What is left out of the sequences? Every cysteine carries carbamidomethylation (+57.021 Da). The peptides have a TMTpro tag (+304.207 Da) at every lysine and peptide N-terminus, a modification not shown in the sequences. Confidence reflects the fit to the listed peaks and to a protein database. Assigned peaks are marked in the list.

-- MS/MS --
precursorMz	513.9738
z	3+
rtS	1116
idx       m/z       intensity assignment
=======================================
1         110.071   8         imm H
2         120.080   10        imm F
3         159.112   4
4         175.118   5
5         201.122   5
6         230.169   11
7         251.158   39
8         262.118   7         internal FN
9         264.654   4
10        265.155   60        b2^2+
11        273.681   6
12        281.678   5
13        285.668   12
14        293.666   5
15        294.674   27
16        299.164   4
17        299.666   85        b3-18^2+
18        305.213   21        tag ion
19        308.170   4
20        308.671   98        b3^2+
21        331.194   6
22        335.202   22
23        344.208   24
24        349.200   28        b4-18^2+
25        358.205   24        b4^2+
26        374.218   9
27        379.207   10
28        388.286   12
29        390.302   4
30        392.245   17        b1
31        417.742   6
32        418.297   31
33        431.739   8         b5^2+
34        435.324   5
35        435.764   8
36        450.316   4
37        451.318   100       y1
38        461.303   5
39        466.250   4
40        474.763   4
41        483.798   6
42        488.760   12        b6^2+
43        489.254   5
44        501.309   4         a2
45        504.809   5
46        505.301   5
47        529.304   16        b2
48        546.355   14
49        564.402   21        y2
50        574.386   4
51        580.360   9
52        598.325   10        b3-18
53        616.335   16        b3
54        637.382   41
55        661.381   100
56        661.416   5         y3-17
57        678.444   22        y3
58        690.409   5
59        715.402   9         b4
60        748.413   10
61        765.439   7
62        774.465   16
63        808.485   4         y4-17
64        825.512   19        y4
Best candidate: SHSVFNIK
Match confidence: 0.99
Chemical formula: C58[13C]14H116N14[15N]4O18 | Calculated mass: 1538.9066 Da | Bonds covered: 7 of 7 | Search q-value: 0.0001 | Source protein: Kinesin-like protein KIF23 (KIF23, Q02241) | Measured neutral mass: 1538.900 Da | Stretches of unproven order: none

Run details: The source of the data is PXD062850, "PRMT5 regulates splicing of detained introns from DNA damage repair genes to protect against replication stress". Sample source (organism): Homo sapiens. Sample conditions: material: Merkel cell carcinoma cells. The enzyme used for digestion was trypsin. Recorded with HCD fragmentation (instrument: Orbitrap Eclipse).